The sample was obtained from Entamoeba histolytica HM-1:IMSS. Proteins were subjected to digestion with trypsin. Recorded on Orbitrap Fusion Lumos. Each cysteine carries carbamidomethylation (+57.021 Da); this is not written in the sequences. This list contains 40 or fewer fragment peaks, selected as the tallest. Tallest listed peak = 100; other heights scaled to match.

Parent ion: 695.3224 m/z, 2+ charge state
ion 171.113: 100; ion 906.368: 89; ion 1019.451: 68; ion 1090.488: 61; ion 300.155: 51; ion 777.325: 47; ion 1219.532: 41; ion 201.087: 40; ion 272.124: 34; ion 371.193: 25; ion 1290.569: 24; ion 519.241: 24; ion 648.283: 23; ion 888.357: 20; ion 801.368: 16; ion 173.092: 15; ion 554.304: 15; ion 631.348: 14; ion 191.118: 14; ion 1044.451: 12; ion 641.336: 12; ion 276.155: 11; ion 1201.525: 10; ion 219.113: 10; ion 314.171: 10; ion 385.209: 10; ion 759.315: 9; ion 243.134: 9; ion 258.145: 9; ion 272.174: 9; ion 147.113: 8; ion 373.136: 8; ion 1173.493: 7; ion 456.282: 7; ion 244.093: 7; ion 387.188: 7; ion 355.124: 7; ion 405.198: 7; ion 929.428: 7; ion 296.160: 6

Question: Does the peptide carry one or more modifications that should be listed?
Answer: No reportable modification.

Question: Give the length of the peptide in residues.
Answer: It contains 12 residues.

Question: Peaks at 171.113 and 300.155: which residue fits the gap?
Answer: The spacing of 129.042 matches glutamate (E), whose residue mass is 129.043.

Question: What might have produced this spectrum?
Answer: VAEALEEENEEK - 99%

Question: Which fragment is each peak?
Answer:
mz,ion
147.113,y1
276.155,y2
405.198,y3
519.241,y4
648.283,y5
777.325,y6
906.368,y7
1019.451,y8
1090.488,y9
1219.532,y10
1290.569,y11
171.113,b2
300.155,b3
371.193,b4
258.145,y2-H2O
387.188,y3-H2O
759.315,y6-H2O
888.357,y7-H2O
1201.525,y10-H2O
173.092,AE-CO internal
201.087,AE internal
243.134,LE internal
244.093,EN internal
272.124,AEA internal
296.160,EAL-H2O internal
314.171,EAL internal
355.124,EEN-H2O internal
373.136,EEN internal
385.209,AEAL internal

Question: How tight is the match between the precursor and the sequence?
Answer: We calculate m/z 695.3226, so the error is -0.3 ppm.

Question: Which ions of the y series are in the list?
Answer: y1, y2, y3, y4, y5, y6, y7, y8, y9, y10 and y11.

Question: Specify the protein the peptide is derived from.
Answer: Uncharacterized protein (EHI_083620, C4M946), residues 955 to 966.